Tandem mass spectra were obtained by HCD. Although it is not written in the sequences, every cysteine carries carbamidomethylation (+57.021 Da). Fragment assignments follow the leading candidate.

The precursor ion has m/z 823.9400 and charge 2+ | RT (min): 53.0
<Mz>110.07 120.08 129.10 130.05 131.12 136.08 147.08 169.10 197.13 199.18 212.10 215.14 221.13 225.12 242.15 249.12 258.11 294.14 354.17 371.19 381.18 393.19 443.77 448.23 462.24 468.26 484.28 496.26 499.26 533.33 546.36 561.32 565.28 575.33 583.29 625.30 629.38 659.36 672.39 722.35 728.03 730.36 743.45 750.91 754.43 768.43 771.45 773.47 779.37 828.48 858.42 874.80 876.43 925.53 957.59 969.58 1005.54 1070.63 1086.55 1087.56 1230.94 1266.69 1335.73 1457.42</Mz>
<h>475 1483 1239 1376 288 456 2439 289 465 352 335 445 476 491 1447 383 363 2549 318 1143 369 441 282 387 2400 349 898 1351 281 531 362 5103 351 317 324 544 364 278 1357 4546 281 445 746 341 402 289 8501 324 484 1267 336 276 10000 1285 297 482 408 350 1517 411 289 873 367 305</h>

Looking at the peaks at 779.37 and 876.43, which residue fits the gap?
Measured gap 97.06 versus residue mass 97.05: a match to proline (P).

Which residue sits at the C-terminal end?
It is glutamine (Q).

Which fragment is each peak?
147.08 (y1 +Q) | 294.14 (y2 +F) | 381.18 (y3 +S) | 625.30 (y5 +PF) | 722.35 (y6 +P) | 779.37 (y7 +G) | 876.43 (y8 +P) | 197.13 (b2 +VP) | 448.23 (b4 +NH) | 561.32 (b5 +L) | 771.45 (b7 +PL) | 925.53 (b9 +PG) | 1266.69 (b12 +PPF) | 750.91 (b14^2 +SF) | 130.05 (y1-17) | 858.42 (y8-18) | 754.43 (b7-17) | 1005.54 (b10-17) | 1335.73 (b13-18) | 212.10 (internal-PN) | 462.24 (internal-PNHL) | 583.29 (internal-PGPPFS) | 110.07 (immonium H) | 120.08 (immonium F)

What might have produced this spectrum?
VPNHLPLPGPPFSFQ, probability 99%

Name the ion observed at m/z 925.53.
mz=925.53; ion=b9; description=the first 9 residues (VPNHLPLPG), charge 1+